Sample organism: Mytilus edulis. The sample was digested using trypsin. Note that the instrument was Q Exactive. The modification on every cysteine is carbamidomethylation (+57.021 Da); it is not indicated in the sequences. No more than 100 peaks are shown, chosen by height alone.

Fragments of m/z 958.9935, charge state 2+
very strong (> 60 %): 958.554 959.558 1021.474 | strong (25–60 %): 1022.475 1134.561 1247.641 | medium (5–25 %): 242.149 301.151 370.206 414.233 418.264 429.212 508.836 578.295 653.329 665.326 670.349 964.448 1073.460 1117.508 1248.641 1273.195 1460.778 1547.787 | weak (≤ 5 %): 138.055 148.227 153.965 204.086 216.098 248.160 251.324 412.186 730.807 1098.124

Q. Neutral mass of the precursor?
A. The calculation (m/z − 1.00728) × 2 returns 1915.972 Da.

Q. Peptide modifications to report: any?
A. No.

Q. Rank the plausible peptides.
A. LQQSNVLIGGNQSCGITK
How sure: secure

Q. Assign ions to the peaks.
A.
  216.098 int QS
  242.149 b2
  248.160 y2
  301.151 int SNV
  370.206 b3
  414.233 int SNVL
  418.264 y4
  429.212 int QSNV
  578.295 y5
  653.329 b6-NH3
  665.326 y6
  670.349 b6
  964.448 y9
  1021.474 y10
  1022.475 y10 13C
  1134.561 y11
  1247.641 y12
  1248.641 y12 13C
  1547.787 y15

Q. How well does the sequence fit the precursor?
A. Referenced to the computed m/z of 958.9966, the error is -3.2 ppm.